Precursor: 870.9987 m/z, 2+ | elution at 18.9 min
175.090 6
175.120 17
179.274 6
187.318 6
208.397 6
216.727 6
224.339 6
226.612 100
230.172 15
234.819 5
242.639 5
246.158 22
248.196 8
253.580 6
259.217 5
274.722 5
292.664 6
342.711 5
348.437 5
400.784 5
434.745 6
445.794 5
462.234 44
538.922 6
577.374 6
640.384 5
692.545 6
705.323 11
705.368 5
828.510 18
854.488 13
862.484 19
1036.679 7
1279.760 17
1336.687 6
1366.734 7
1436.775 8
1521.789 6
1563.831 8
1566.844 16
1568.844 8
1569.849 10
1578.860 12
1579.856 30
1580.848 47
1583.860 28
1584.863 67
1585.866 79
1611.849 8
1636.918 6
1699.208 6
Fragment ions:
y1	175.12
y2	246.16
y4	462.23
y6	705.32
b4	1036.68
b6	1279.76
b6 2+	640.38
parent-NH3 2+	862.48
Top hit: (+304.21)-AK(+304.21)VEQDSEAR
Est. probability: 90%
PTMs: a TMTpro tag on the N-terminus and a TMTpro tag on K2 | Calculated mass: 1739.9663 Da | Precursor error: +9.5 ppm | Bonds covered: 4 of 9 | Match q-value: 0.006 | Taxon: Mus musculus

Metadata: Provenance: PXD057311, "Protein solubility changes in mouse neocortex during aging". The specimen is from Mus musculus. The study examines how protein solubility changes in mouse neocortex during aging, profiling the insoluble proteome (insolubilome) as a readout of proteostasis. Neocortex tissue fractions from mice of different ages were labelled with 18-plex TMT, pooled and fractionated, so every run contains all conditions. Sample conditions: run type: fraction series; material: neocortex; fraction: basic pH fraction 64. Digested with trypsin. Recorded with HCD fragmentation (instrument: Orbitrap Exploris 480).